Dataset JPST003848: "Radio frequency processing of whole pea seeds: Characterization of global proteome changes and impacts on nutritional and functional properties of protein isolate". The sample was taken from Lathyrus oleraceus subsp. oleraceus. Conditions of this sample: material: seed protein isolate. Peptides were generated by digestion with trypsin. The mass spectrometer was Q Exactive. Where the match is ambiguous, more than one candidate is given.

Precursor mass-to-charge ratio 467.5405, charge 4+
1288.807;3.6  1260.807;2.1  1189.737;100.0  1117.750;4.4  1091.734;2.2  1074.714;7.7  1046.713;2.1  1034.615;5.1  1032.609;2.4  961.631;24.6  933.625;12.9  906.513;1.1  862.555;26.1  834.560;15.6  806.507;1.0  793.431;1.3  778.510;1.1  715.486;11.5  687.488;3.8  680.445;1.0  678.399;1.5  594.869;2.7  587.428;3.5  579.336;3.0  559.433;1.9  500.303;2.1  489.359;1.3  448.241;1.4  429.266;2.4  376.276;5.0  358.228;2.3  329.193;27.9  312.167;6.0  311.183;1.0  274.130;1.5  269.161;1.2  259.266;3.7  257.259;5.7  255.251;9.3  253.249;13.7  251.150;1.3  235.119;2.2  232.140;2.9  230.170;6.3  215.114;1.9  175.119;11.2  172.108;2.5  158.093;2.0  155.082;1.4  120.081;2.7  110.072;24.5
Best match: [+229.1629]-K[+229.1629]QFVIDVLHPGR
ID confidence: 99%
Lower-ranked matches: n/a
Chemical formula: C81[13C]8H145N21[15N]2O20
Calculated monoisotopic mass: 1866.1245 Da
Error: +4.5 ppm
Backbone bonds with an ion: 10 of 11
Observed mass: 1866.133 Da
Matched peaks:
175.119  y1
232.140  y2
329.193  y3
579.336  y5
678.399  y6
793.431  y7
906.513  y8
587.428  b1
715.486  b2
862.555  b3
961.631  b4
1074.714  b5
1189.737  b6
1288.807  b7
158.093  y1-NH3
215.114  y2-NH3
311.183  y3-H2O
312.167  y3-NH3
448.241  y4-H2O
559.433  a1
687.488  a2
834.560  a3
933.625  a4
1046.713  a5
1260.807  a7
155.082  internal-PG
235.119  internal-HP
251.150  internal-LH
110.072  imm. H
120.081  imm. F
230.170  intact tag